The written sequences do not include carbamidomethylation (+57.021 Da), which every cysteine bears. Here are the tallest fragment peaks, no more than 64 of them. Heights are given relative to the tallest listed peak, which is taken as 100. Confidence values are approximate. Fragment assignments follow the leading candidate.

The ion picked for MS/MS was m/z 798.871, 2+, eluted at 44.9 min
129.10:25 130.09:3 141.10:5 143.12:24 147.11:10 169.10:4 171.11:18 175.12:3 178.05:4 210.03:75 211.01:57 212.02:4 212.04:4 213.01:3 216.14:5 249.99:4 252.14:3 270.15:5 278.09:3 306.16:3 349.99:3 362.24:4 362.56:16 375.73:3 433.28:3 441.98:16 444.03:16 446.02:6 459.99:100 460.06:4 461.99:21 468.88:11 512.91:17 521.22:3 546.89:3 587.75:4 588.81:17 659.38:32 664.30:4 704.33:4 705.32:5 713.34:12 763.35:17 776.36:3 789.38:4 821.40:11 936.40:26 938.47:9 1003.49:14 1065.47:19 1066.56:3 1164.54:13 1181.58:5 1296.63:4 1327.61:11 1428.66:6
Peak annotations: [(141.10, "a2"), (169.10, "b2"), (175.12, "y1"), (252.14, "b3-18"), (270.15, "b3"), (306.16, "y2"), (664.30, "y11^2+"), (763.35, "y13^2+"), (776.36, "b7"), (821.40, "y7"), (1065.47, "y9"), (1164.54, "y10"), (1327.61, "y11"), (1428.66, "y12")]
Candidate: APTYVEDKNSGEMR
Confidence: 0.99
Mods: none | Chemical formula: C66H105N19O25S | Theoretical neutral mass: 1595.7250 Da | Explained intensity: 15% | Order not fixed by the main ion series: E6-D7, K8-E12
Another precursor seems to contribute: AVEDDKYDPEASKK [z=2] - y1 147.11, b2 171.11, y3 362.24, y4 433.28, y6 659.38, b8 936.40

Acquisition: Enzyme: trypsin. Spectra from Q Exactive.